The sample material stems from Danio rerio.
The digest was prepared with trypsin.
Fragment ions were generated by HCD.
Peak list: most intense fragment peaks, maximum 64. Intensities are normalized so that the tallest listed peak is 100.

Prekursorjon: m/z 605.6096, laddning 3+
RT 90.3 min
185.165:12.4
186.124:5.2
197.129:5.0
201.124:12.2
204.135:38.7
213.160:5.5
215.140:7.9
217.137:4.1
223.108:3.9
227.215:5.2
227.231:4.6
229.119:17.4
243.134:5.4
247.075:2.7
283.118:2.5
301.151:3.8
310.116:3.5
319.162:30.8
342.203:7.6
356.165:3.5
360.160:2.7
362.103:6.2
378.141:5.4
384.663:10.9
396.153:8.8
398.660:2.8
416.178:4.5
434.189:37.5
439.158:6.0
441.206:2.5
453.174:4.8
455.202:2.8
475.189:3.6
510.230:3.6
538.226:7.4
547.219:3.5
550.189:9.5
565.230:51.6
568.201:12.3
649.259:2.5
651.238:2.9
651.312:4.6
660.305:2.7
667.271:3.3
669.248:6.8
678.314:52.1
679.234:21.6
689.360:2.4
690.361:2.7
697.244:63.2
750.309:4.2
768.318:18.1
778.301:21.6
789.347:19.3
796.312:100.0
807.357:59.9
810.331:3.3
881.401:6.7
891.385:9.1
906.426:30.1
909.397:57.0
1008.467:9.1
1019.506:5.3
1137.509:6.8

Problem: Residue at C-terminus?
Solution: K (lysine).

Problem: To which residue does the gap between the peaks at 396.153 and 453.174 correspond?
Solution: The spacing comes out at 57.021. That corresponds to glycine (G), residue mass 57.021.

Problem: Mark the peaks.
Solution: {"int VL-CO": 185.165, "y2-H2O": 186.124, "int EV-CO": 201.124, "y2": 204.135, "int VL": 213.160, "int EL-CO": 215.140, "int EV": 229.119, "int EL": 243.134, "int MD": 247.075, "y5++": 283.118, "y3-H2O": 301.151, "int HGD": 310.116, "y3": 319.162, "int EVL": 342.203, "int LMD": 360.160, "int MDN(deam)": 362.103, "b3-H2O": 378.141, "b3": 396.153, "b7++": 398.660, "y4-H2O": 416.178, "y4": 434.189, "int EHGD": 439.158, "b4": 453.174, "b8++": 455.202, "int LMDN(deam)": 475.189, "y5-H2O": 547.219, "b5-H2O": 550.189, "y5": 565.230, "b5": 568.201, "y6-H2O": 660.305, "a6": 669.248, "y6": 678.314, "b6-H2O": 679.234, "b6": 697.244, "a7": 768.318, "b7-H2O": 778.301, "y7-H2O": 789.347, "b7": 796.312, "y7": 807.357, "a8": 881.401, "b8-H2O": 891.385, "y8": 906.426, "b8": 909.397, "b9": 1008.467, "y9": 1019.506, "b10": 1137.509}

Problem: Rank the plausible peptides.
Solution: EEHGDEVLVELMDN(deam)GK (confidence 99%)

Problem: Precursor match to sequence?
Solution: The calculated m/z equals 605.6086; accordingly, the error equals +1.6 ppm.

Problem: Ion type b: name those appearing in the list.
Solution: b3, b4, b5, b6, b7, b8, b9 and b10.